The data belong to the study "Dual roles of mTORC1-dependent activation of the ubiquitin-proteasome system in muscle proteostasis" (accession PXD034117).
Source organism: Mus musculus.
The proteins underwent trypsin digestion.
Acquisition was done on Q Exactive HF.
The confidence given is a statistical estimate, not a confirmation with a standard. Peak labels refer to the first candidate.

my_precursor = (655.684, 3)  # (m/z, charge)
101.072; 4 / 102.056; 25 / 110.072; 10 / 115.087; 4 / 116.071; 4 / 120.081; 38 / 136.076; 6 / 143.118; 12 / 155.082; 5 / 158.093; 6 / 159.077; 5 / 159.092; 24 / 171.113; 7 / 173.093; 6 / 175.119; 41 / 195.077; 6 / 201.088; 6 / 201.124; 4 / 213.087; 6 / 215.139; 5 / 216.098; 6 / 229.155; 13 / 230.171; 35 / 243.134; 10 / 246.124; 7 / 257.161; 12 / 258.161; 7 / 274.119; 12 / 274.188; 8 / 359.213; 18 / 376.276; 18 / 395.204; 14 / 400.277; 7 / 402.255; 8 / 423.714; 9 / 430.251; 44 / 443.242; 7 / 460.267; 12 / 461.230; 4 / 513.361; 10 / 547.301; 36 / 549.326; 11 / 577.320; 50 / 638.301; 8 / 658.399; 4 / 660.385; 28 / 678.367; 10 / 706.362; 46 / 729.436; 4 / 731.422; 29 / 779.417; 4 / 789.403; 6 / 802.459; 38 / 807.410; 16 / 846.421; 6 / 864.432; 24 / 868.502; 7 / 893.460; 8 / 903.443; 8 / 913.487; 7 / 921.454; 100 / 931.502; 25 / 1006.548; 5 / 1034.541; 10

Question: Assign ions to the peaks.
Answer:
y1	175.119
y2	274.188
y3	460.267
y4	547.301
y5	660.385
y6	731.422
y7	802.459
y8	931.502
b1	359.213
b2	430.251
b3	577.320
b4	706.362
b5	807.410
b6	864.432
b7	921.454
b8	1034.541
y1-NH3	158.093
y2-NH3	257.161
y3-NH3	443.242
y8-H2O	913.487
b5-H2O	789.403
b6-H2O	846.421
b7-H2O	903.443
a2	402.255
a3	549.326
a4	678.367
a5	779.417
a7	893.460
a8	1006.548
int GL-CO	143.118
int TG	159.077
int GL	171.113
int EA-CO	173.093
int EA	201.088
int LS	201.124
int LE-CO	215.139
int TGG	216.098
int LE	243.134
int SW-CO	246.124
int SW	274.119
immonium E	102.056
immonium F	120.081
immonium W	159.092
cleaved tag	230.171

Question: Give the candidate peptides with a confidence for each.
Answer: (+229.16)-EAFETGGLEAALSWVR
How sure: near certain
Competing matches: none in contention

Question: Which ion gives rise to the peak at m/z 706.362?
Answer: The peak at m/z 706.362 is assigned to b4, which represents the first 4 residues (EAFE), charge 1+.